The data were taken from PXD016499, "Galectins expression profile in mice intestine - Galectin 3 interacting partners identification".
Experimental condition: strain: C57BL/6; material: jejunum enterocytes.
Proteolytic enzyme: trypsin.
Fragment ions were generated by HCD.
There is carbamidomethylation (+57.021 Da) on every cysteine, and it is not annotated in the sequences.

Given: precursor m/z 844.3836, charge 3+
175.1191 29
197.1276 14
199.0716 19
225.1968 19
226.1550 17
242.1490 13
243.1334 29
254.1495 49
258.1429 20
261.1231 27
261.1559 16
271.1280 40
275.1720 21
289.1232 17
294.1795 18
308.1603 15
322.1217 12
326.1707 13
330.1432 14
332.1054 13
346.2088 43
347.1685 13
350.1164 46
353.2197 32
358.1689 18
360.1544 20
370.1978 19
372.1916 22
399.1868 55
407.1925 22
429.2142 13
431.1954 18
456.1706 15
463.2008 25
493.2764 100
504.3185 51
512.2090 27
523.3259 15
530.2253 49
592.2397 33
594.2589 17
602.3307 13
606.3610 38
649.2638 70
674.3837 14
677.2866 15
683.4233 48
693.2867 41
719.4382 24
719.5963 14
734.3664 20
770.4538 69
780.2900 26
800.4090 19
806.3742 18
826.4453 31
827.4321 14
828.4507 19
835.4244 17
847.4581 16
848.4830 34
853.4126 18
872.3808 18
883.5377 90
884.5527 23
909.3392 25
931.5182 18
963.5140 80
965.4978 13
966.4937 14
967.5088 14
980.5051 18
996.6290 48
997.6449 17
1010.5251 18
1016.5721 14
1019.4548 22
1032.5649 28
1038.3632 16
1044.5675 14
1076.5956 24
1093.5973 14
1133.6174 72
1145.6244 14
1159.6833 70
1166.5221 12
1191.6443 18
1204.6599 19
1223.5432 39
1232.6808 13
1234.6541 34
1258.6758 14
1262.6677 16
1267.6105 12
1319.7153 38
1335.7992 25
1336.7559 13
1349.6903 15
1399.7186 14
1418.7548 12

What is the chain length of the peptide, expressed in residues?
22 residues in total.

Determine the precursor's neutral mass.
2530.129 Da; that is (m/z − 1.00728) times 3.

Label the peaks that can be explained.
275.1720 y2 +QK, 346.2088 y3 +A, 493.2764 y4 +F, 606.3610 y5 +I, 719.4382 y6 +L, 848.4830 y7 +E, 963.5140 y8 +D, 1076.5956 y9 +L, 1133.6174 y10 +G, 1262.6677 y11 +E, 1349.6903 y12 +S, 350.1164 b2 +(+42.01)-FC, 463.2008 b3 +L, 592.2397 b4 +E, 649.2638 b5 +G, 909.3392 b7 +ME, 258.1429 y2-NH3, 332.1054 b2-H2O, 322.1217 a2, 347.1685 internal-FAQ, 431.1954 internal-LEGM

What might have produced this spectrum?
(+42.01)-FCLEGMEESGSEGLDELIFAQK [high]

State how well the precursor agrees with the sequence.
Theoretical m/z = 844.3821, thus error = +1.8 ppm.

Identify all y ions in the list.
y2, y3, y4, y5, y6, y7, y8, y9, y10, y11 and y12.

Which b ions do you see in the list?
b2, b3, b4, b5 and b7.